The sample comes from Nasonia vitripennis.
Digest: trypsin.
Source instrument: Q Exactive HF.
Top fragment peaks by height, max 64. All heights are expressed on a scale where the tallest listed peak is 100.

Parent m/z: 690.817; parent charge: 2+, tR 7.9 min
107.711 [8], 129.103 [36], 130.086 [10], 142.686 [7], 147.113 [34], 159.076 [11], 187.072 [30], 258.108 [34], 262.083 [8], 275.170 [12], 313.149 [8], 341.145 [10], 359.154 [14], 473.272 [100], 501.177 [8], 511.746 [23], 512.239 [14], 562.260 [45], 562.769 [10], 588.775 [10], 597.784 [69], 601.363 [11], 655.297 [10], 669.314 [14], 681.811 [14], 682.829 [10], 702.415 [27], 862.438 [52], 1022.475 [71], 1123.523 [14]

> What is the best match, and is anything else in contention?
{"ADATC(+57.02)C(+57.02)TKPTGAK": "99%"}

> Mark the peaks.
129.103 = y1-H2O, 130.086 = y1-NH3, 147.113 = y1, 159.076 = a2, 187.072 = b2, 258.108 = b3, 262.083 = internal TC(+57.02), 275.170 = y3, 341.145 = b4-H2O, 359.154 = b4, 473.272 = y5, 501.177 = b5-H2O, 511.746 = y9 2+, 562.260 = y10 2+, 588.775 = y11-H2O 2+, 597.784 = y11 2+, 601.363 = y6, 655.297 = y12 2+, 681.811 = precursor-H2O 2+, 702.415 = y7, 862.438 = y8, 1022.475 = y9, 1123.523 = y10

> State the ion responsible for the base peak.
What appears at m/z 473.272 is y5, namely the last 5 residues (PTGAK), charge 1+.

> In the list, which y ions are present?
y1, y3, y5, y6, y7, y8, y9, y10, y11 and y12.

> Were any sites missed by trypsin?
It has none.

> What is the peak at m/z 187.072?
The signal at m/z 187.072 corresponds to b2, namely the first 2 residues (AD), charge 1+.